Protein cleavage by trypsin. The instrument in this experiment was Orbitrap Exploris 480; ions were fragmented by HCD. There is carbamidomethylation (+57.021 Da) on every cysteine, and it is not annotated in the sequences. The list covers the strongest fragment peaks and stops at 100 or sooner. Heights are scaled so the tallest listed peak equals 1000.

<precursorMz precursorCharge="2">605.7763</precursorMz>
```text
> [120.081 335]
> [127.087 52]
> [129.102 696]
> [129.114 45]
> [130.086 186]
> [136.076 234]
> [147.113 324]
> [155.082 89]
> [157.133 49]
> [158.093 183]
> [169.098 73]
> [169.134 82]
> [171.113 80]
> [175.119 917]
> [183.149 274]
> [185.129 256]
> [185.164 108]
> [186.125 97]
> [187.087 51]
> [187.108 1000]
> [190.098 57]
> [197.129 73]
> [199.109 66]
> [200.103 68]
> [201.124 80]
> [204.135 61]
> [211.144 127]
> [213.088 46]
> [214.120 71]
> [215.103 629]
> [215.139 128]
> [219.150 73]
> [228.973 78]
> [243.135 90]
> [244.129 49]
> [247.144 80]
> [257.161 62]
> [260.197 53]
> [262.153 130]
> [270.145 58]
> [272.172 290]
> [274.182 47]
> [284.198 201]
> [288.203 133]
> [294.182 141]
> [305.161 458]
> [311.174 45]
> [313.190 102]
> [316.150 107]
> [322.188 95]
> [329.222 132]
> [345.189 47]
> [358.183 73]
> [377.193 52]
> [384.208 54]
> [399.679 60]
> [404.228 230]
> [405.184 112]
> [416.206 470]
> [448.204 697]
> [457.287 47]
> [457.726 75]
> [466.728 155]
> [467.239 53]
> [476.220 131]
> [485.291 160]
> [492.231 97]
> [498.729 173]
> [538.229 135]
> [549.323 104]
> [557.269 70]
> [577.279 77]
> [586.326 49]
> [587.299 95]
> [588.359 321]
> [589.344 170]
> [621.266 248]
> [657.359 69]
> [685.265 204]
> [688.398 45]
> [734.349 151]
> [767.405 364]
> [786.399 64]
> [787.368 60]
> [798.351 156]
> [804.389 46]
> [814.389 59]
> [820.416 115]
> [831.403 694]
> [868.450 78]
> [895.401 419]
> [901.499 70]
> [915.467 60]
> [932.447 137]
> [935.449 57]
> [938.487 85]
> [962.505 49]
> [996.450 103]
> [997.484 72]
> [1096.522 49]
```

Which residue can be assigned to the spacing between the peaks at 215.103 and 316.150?
The interval measures 101.047 and matches threonine (T), residue mass 101.048.

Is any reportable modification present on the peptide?
Yes: oxidation on M6 and oxidation on M9.

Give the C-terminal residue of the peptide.
That is arginine (R).

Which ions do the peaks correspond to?
y1 175.12; y4 538.23; y5 685.27; y6 798.35; y6++ 399.68; y7 895.40; y7++ 448.20; y8 996.45; y8++ 498.73; b2 215.10; b3 316.15; y1-NH3 158.09; y3-CH4SO 345.19; y5-CH4SO 621.27; y6-CH4SO 734.35; y7-CH4SO 831.40; y7-CH4SO++ 416.21; y8-CH4SO 932.45; y8-CH4SO++ 466.73; a2 187.11; int(PLM[Oxidation]) 358.18; immonium R 129.11

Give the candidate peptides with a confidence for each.
DVTPLM[Oxidation]ESM[Oxidation]R - 0.99

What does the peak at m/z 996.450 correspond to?
m/z 996.450 is labelled y8, which refers to the last 8 residues (TPLMESMR), charge 1+.

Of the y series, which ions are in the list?
y1, y4, y5, y6, y7 and y8.

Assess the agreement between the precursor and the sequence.
The expected m/z is 605.7758, making the error +0.9 ppm.

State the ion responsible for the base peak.
Peak at m/z 187.108, assigned a2: the first 2 residues (DV), charge 1+, minus CO.